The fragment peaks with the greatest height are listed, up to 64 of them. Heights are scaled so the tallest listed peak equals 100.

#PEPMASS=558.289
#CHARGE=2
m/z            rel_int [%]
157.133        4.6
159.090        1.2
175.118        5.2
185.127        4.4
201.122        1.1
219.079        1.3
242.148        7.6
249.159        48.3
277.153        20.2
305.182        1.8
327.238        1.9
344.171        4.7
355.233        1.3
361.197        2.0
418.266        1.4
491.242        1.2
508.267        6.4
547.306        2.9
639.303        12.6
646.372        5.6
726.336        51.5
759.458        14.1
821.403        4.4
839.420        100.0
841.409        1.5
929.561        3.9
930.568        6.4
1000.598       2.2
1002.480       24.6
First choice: LYLSMFWR
Estimated probability: 99%
Explained intensity: 83%
Bond coverage: 7 of 7
Organism: Escherichia coli
Neutral mass: 1114.563 Da
Labelled peaks:
imm. W 159.090
y1 175.118
LS internal 201.122
SM internal 219.079
a2 249.159
b2 277.153
y2-NH3 344.171
y2 361.197
y3-NH3 491.242
y3 508.267
y4 639.303
y5 726.336
y6-H2O 821.403
y6 839.420
y7 1002.480

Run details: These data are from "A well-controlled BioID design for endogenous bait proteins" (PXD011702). The sample was taken from Homo sapiens. Recorded for this sample: strain: HCT116; material: cells; treatment: doxorubicin and biotin; dose: doxorubicin 1 µM; biotin 50 µM; time: 24 h; medium: McCoy's 5A with dialyzed FBS; extract: streptavidin enrichment of biotinylated proteins. Protease: trypsin. Run on Q Exactive. Multiply charged fragments may be listed at their singly charged m/z, since the data were charge-deconvoluted.